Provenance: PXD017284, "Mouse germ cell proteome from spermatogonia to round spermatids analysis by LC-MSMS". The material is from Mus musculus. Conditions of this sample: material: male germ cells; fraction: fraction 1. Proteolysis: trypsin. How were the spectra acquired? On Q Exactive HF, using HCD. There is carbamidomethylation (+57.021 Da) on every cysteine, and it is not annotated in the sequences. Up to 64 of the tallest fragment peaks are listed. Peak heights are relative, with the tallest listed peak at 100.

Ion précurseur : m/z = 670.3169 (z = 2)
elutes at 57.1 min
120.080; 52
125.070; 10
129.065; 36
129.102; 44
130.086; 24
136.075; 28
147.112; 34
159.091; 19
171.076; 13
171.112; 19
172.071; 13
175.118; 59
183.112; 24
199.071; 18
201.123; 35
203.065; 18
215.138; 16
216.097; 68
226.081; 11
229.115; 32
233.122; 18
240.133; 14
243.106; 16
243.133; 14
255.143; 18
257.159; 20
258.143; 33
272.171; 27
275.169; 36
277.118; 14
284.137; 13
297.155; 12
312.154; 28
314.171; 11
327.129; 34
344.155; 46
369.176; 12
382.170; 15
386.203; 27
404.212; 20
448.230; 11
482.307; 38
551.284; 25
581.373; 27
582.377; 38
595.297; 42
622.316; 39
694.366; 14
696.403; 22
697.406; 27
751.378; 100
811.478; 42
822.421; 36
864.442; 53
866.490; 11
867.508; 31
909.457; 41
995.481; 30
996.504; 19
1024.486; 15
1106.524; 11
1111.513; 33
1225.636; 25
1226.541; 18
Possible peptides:
* LDSDSAGVFCIR, almost certain
Mods: only the fixed ones
Formula: C56H90N16O20S
Monoisotopic mass: 1338.6238 Da
Cleavages seen: 10 of 11
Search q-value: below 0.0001
Protein: DNA-directed RNA polymerase I subunit RPA43 (Polr1f, Q78WZ7)
Location: 184-195
Measured neutral mass: 1338.619 Da
Order not shown by the fragments: C10-I11
Matched peaks:
y6 751.378
y1 175.118
F immonium 120.080
y4 595.297
y8 909.457
y7 822.421
a2 201.123
y10 1111.513
b2 229.115
y11 1226.541
y9 1024.486
y5 694.366
y3 448.230
Likely co-fragmented peptide: TNQMLEAFEQK, charge 2, m/z 669.82; its peaks: y1 147.112, b2 216.097, y2 275.169, b3 344.155, y3 404.212, y5 622.316, y7 864.442, y8 995.481